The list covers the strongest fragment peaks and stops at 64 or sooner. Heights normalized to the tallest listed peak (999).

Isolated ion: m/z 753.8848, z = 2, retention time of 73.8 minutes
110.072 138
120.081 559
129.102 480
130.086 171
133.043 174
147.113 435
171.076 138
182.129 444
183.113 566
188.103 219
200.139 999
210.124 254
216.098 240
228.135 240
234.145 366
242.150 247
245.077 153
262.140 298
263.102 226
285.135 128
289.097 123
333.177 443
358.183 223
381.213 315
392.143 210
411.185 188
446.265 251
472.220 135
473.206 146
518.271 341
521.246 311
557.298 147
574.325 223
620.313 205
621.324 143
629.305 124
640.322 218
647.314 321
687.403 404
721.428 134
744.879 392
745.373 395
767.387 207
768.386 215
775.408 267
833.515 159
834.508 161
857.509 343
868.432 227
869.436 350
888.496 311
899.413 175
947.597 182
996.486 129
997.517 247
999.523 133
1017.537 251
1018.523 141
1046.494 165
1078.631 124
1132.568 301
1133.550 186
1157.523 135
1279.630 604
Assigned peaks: 147.113 -> y1 +K | 234.145 -> y2 +S | 381.213 -> y3 +F | 518.271 -> y4 +H | 647.314 -> y5 +E | 775.408 -> y6 +K | 888.496 -> y7 +L | 1017.537 -> y8 +E | 1132.568 -> y9 +D | 1279.630 -> y10 +F | 640.322 -> y10²⁺ | 228.135 -> b2 +QV | 129.102 -> y1-H2O | 130.086 -> y1-NH3 | 629.305 -> y5-H2O | 999.523 -> y8-H2O | 210.124 -> b2-H2O | 472.220 -> b4-H2O | 473.206 -> b4-NH3 | 200.139 -> a2 | 744.879 -> prec-H2O²⁺ | 745.373 -> prec-NH3²⁺ | 245.077 -> internal-DE | 263.102 -> internal-FD | 285.135 -> internal-HF | 392.143 -> internal-FDE | 110.072 -> imm H | 120.081 -> imm F
Shortlist:
  QVFDELKEHFSK - near certain
Modifications: none
Chemical formula: C69H103N17O21
Calculated monoisotopic mass: 1505.7514 Da
Share of listed intensity explained: 51%
Bond coverage: 10 of 11
From protein: Chromosome partitioning ATPase (parA, A0AAI8MMP7)
Organism: Helicobacter cinaedi
Neutral mass: 1505.755 Da
Order not fixed by the main ion series: Q1-V2

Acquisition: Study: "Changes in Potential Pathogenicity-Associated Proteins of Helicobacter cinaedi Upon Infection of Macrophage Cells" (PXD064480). Taxon: Helicobacter cinaedi CCUG 18818 = ATCC BAA-847. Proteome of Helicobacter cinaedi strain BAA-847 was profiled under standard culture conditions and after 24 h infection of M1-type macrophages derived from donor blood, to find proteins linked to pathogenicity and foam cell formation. Sample conditions: strain: ATCC BAA-847. Proteins were cut into peptides with trypsin. For these measurements the instrument was Q Exactive HF.